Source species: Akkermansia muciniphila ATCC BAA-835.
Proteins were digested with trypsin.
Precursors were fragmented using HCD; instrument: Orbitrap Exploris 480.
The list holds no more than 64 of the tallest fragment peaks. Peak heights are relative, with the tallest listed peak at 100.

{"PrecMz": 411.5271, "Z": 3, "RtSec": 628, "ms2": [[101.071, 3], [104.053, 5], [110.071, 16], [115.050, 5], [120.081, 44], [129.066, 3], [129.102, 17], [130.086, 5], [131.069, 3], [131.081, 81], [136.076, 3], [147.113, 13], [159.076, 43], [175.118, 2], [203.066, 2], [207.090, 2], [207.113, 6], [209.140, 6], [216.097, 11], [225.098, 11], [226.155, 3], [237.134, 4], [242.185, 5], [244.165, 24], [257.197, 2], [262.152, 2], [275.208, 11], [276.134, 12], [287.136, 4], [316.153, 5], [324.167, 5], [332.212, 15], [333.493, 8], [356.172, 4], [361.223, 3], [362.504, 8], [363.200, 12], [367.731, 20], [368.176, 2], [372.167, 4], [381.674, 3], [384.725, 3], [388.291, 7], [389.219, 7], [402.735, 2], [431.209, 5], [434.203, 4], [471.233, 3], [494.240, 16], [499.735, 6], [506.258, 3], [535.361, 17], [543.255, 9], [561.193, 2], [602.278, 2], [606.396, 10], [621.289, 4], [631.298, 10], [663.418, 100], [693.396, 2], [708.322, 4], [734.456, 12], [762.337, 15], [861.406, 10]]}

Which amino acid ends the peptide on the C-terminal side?
R (arginine).

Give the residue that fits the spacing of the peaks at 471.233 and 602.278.
A difference of 131.045 is observed; it matches methionine (M), residue mass 131.040.

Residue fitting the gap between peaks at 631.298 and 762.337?
The peaks are 131.039 apart, matching methionine (M) with residue mass 131.040.

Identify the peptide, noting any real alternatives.
#1 FSHVMHMTSR (confidence 99%)

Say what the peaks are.
imm M 104.053 | imm H 110.071 | imm F 120.081 | y(1) 175.118 | a(2) 207.113 | y(2) 262.152 | y(5)^2+ 316.153 | int SHV 324.167 | y(8)^3+ 333.493 | y(9)^3+ 362.504 | y(3) 363.200 | int HVM 368.176 | b(3) 372.167 | y(6)^2+ 381.674 | y(7)^2+ 431.209 | b(4) 471.233 | y(4) 494.240 | y(8)^2+ 499.735 | y(9)^2+ 543.255 | b(5) 602.278 | y(5) 631.298 | y(6) 762.337 | y(7) 861.406
Likely interfering peptide: SAGAFLKK, charge 2, m/z 411.25; its peaks: y(1) 147.113 | b(2) 159.076 | b(3) 216.097 | y(2) 275.208 | b(4) 287.136 | y(3) 388.291 | b(5) 434.203 | y(4) 535.361 | y(5) 606.396 | y(6) 663.418 | y(7) 734.456